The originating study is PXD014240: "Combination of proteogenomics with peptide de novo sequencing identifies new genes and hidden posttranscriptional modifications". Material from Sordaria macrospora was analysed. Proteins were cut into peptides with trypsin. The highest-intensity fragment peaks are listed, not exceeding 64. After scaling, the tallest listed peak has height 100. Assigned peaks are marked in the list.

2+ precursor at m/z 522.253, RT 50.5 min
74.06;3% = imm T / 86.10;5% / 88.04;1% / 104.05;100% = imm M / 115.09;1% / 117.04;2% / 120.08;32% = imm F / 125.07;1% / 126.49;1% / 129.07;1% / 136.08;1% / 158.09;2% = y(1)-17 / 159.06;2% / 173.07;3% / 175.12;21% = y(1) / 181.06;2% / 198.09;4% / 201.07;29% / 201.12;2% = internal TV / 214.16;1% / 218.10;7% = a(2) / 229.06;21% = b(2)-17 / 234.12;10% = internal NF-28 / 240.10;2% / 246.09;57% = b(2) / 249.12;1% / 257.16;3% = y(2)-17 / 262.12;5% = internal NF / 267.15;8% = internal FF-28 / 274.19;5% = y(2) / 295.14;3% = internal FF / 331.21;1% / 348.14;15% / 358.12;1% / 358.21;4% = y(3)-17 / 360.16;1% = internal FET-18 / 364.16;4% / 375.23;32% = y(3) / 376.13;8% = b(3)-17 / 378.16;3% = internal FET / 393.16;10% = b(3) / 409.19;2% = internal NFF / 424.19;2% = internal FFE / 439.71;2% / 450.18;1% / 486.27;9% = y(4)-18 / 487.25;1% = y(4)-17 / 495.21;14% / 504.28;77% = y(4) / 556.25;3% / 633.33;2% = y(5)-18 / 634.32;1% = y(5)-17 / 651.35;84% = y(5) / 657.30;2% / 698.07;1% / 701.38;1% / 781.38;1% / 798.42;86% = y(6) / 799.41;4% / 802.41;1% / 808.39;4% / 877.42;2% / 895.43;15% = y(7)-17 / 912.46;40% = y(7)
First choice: MNFFETVR (confidence 99%)
Formula: C47H70N12O13S
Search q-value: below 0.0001
From protein: Uncharacterized protein (SMACR_04504, A0A8S9A058)
Location: 118-125
Organism: Sordaria macrospora
Measured neutral mass: 1042.491 Da
Residues whose order the peaks leave open: none